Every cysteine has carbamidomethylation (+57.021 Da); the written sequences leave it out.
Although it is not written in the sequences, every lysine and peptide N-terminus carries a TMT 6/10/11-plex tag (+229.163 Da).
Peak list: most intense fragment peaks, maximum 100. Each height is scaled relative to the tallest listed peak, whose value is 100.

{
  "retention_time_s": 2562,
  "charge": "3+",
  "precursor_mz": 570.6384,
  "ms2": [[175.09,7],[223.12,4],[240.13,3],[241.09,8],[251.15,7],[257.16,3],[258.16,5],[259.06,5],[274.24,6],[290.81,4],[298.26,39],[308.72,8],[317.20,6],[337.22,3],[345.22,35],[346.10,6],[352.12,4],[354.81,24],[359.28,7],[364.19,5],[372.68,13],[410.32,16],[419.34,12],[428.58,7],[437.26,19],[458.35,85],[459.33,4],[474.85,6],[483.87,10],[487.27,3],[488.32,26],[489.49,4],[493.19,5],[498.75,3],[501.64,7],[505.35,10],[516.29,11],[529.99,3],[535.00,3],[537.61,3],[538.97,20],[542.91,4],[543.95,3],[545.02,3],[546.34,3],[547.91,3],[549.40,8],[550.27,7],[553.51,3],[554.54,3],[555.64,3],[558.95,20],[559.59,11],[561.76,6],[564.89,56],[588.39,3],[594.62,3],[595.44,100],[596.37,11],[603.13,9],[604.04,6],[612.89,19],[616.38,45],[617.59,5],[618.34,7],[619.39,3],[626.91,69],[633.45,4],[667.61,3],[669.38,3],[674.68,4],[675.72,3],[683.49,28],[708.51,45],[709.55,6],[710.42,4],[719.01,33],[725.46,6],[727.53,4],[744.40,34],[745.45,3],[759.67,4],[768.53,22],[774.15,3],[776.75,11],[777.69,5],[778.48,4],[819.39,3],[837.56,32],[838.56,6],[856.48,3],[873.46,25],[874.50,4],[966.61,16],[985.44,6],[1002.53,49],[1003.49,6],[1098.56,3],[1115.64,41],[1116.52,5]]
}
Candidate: EEQQEELHLAVR, 0.99
Calculated mass: 1708.8947 Da
Precursor mass error: -0.8 ppm
Explained intensity: 75%
Bonds covered: 11 of 11
Protein's organism: Homo sapiens
Precursor neutral mass: 1708.893 Da
Residues whose order the peaks leave open: none
Fragment matches: 175.09 = y1, 274.24 = y2, 298.26 = y5++, 345.22 = y3, 354.81 = y6++, 359.28 = b1, 410.32 = y7-H2O++, 419.34 = y7++, 437.26 = b5++, 458.35 = y4, 459.33 = y4 isotope, 483.87 = y8++, 488.32 = b2, 489.49 = b2 isotope, 538.97 = y9-H2O++, 547.91 = y9++, 564.89 = precursor-H2O+++, 588.39 = a3, 595.44 = y5, 596.37 = y5 isotope, 603.13 = y10-H2O++, 616.38 = b3, 626.91 = b8++, 683.49 = b9++, 708.51 = y6, 709.55 = y6 isotope, 719.01 = b10++, 744.40 = b4, 745.45 = b4 isotope, 768.53 = b11++, 837.56 = y7, 838.56 = y7 isotope, 856.48 = b5-NH3, 873.46 = b5, 874.50 = b5 isotope, 966.61 = y8, 1002.53 = b6, 1003.49 = b6 isotope, 1115.64 = b7, 1116.52 = b7 isotope

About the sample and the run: This sample is of Homo sapiens origin. The sample: run type: fraction series; strain: Jurkat; material: cells; health: T-cell acute lymphoblastic leukemia cell line; time: 4 hours; tmt channels: vehicle (DMSO) x3, ALV1 1 µM, ALV2 1 µM; fraction: 23. The protease used was trypsin. Which instrument and fragmentation? Orbitrap Fusion Lumos and CID. The fragment scans are low resolution (about ±0.5 m/z).